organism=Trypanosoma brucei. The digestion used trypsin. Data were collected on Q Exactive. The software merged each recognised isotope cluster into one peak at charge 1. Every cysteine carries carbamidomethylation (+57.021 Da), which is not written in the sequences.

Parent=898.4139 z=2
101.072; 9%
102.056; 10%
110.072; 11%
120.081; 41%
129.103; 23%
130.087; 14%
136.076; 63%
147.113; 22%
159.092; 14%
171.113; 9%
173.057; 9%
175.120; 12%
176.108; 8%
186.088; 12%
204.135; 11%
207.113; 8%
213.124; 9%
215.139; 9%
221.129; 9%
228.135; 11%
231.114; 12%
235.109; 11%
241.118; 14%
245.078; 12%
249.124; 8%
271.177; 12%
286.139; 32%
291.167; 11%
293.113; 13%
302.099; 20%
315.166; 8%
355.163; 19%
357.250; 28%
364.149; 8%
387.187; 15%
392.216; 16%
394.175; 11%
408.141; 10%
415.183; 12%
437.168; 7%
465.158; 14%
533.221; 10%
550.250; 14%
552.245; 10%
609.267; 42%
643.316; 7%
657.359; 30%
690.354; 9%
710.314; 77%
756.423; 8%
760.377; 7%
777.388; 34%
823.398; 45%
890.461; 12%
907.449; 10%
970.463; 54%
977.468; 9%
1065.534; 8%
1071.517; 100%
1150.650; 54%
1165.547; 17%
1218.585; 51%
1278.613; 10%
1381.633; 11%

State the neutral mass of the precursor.
1794.813 Da; that is (m/z − 1.00728) times 2.

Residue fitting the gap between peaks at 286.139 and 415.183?
Spacing 129.044 -> glutamate (E), residue mass 129.043.

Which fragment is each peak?
147.113 is y1 +K, 204.135 is y2 +G, 291.167 is y3 +S, 392.216 is y4 +T, 552.245 is y5 +C, 609.267 is y6 +G, 710.314 is y7 +T, 823.398 is y8 +I, 970.463 is y9 +F, 1071.517 is y10 +T, 1218.585 is y11 +F, 1381.633 is y12 +Y, 171.113 is b2 +IG, 286.139 is b3 +D, 415.183 is b4 +E, 129.103 is y1-18, 130.087 is y1-17, 387.187 is a4, 173.057 is internal GD, 215.139 is internal IT, 221.129 is internal FT-28, 231.114 is internal FT-18, 245.078 is internal DE, 249.124 is internal FT, 293.113 is internal EY, 302.099 is internal GDE, 408.141 is internal DEY, 102.056 is immonium E, 120.081 is immonium F, 136.076 is immonium Y

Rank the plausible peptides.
{"IGDEYFTFITGCTSGK": 0.99}